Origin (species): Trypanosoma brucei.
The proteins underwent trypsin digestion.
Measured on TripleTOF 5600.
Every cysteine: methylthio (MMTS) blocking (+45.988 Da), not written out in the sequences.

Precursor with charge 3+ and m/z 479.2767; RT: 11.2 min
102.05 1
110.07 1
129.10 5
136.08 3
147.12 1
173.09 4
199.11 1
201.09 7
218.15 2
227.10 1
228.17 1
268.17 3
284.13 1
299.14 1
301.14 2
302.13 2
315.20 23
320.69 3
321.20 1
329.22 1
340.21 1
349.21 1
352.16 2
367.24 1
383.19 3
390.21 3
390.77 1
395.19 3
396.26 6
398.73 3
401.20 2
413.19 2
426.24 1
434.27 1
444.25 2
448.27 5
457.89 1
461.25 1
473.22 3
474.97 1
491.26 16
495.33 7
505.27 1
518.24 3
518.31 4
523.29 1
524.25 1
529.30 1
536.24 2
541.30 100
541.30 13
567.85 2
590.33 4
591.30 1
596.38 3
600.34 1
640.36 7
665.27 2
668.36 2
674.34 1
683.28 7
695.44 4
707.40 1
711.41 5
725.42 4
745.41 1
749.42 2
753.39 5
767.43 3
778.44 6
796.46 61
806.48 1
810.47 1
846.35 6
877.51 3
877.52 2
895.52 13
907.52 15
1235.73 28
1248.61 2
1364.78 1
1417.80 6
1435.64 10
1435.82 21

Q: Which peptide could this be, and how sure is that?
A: AETVKPVAVPEPAK (prob. 0.99)

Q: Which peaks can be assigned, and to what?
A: 147.12 -> y1 +K | 218.15 -> y2 +A | 315.20 -> y3 +P | 444.25 -> y4 +E | 541.30 -> y5 +P | 640.36 -> y6 +V | 320.69 -> y6++ | 711.41 -> y7 +A | 810.47 -> y8 +V | 907.52 -> y9 +P | 518.31 -> y10++ +K | 567.85 -> y11++ +V | 1235.73 -> y12 +T | 1364.78 -> y13 +E | 201.09 -> b2 +AE | 302.13 -> b3 +T | 401.20 -> b4 +V | 529.30 -> b5 +K | 725.42 -> b7 +PV | 796.46 -> b8 +A | 398.73 -> b8++ | 895.52 -> b9 +V | 448.27 -> b9++ | 129.10 -> y1-H2O | 426.24 -> y4-H2O | 523.29 -> y5-H2O | 284.13 -> b3-H2O | 383.19 -> b4-H2O | 707.40 -> b7-H2O | 778.44 -> b8-H2O | 877.52 -> b9-H2O | 173.09 -> a2 | 1435.82 -> precursor | 228.17 -> internal-VK | 268.17 -> internal-PVA | 395.19 -> internal-PEPA | 396.26 -> internal-KPVA | 102.05 -> E immonium